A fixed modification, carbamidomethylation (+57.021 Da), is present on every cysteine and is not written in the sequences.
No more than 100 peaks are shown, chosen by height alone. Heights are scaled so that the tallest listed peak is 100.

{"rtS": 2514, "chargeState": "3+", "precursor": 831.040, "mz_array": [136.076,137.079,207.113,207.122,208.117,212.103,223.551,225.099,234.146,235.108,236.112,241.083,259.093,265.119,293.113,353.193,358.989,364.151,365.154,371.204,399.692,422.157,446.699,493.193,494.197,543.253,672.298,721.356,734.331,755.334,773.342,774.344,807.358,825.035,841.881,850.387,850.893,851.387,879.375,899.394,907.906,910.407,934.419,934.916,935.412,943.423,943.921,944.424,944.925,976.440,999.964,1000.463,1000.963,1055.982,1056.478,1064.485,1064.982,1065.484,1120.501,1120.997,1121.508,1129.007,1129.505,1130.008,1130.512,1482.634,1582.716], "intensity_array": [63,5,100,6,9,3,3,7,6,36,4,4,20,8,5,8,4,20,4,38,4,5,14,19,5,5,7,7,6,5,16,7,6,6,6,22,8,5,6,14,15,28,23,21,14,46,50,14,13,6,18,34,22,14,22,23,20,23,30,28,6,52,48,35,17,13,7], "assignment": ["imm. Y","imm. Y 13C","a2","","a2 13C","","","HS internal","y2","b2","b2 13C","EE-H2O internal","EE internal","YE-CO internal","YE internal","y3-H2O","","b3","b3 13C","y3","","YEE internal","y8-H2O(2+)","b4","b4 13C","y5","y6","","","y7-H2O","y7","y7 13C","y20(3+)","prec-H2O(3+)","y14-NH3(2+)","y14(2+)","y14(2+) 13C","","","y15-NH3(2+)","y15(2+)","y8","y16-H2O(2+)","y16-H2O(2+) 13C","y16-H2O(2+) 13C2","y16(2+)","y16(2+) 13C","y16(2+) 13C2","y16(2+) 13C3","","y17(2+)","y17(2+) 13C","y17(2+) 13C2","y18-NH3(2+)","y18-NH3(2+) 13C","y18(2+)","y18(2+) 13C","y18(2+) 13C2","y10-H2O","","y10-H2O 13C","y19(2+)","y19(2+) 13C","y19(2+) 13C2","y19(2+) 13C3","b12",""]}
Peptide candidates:
#1 AYEEIADEERFEVHTEGDHSK: 99%
Elemental formula: C106H155N29O41; Theoretical neutral mass: 2490.0935 Da; Bonds covered: 14 of 20; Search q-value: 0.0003; Protein: Myomesin 2 (Myom2, Q14BI5); Residues: 946-966; Observed mass: 2490.098 Da; Order not fixed by the main ion series: E8-E12, G17-D18, S20-K21

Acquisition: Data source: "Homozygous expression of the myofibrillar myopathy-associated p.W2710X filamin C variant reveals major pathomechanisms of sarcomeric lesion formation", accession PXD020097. The sample derives from Mus musculus. Peptides were produced with trypsin as the protease. MS/MS acquired on Q Exactive.